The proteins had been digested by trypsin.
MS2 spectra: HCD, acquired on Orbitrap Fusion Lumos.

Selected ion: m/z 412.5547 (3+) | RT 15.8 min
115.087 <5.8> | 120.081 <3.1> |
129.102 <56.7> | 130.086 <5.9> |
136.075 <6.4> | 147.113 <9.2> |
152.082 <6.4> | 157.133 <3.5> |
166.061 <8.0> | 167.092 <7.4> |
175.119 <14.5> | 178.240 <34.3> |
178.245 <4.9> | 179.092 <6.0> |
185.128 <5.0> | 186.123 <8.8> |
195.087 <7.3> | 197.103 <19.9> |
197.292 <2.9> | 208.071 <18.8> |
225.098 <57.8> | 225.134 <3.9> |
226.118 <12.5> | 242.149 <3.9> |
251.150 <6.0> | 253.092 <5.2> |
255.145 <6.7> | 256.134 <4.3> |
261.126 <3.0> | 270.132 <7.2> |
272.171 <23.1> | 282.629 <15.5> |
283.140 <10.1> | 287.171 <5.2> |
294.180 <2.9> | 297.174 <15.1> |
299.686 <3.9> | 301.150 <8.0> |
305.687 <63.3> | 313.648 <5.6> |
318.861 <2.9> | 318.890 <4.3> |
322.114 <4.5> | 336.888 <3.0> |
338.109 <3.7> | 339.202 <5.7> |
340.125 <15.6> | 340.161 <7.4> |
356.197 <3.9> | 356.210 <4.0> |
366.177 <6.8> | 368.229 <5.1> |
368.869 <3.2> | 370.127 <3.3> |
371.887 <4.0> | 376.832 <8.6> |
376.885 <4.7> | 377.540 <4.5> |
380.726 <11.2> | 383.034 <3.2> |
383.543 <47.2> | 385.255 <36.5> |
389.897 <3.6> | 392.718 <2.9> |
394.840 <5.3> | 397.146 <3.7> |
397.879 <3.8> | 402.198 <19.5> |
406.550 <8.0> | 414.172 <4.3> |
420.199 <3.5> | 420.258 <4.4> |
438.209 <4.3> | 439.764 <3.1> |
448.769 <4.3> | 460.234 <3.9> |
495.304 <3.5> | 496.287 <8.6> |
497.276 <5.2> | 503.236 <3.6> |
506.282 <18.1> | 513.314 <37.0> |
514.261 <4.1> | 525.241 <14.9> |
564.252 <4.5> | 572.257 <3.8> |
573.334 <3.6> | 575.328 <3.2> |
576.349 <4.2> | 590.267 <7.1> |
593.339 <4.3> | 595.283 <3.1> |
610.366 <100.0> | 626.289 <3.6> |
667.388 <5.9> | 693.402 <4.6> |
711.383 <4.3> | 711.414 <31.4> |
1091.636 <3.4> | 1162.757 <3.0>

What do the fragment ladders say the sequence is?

Precursor: m/z 412.5547; charge: 3+; neutral mass: 1234.642 Da.

Series: y; read from: C-terminus; start: water plus a proton (19.018):
y1 175.119: +156.101 = R
y2 272.171: +97.052 = P
y3 385.255: +113.084 = L/I
y4 513.314: +128.059 = Q
y5 610.366: +97.052 = P
y6 711.414: +101.048 = T
Intact peptide (MH+) less the final y ion: 524.24 = an unread stretch

b ions read from the N-terminal end; the starting point is a proton (1.007):
b2 225.098: +224.091 = a gap that may be H + S (this step gives no order)
b3 340.125: +115.027 = D
b4 397.146: +57.021 = G
b5 525.241: +128.095 = K
b6 626.289: +101.048 = T

What the steps support is {224.091}DGKTPQLPR; they leave the rest open. Any L could be I.

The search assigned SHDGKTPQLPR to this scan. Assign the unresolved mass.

- SH: calculated 224.091, observed 224.091
Total: 1234.642 Da calculated, 1234.642 Da from the precursor.

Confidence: 99%
Fragment ions:
ion	m/z
y1	175.12
internal GK	186.12
a2	197.10
b2	225.10
internal PQ	226.12
internal QL	242.15
internal HD	253.09
y2-NH3	255.15
y2	272.17
internal GKT	287.17
y5-NH3^2	297.17
internal DGK	301.15
y5^2	305.69
b6^2	313.65
b3-H2O	322.11
internal PQL	339.20
b3	340.13
y6^2	356.21
y3-NH3	368.23
y10^3	383.54
y3	385.26
b4	397.15
internal DGKT	402.20
parent-H2O^3	406.55
y7^2	420.26
internal HDGK	438.21
y8-H2O^2	439.76
y8^2	448.77
y4-H2O	495.30
y4-NH3	496.29
y9-H2O^2	497.28
y9^2	506.28
y4	513.31
b5	525.24
y5-NH3	593.34
y5	610.37
b6	626.29
y6-H2O	693.40
y6	711.41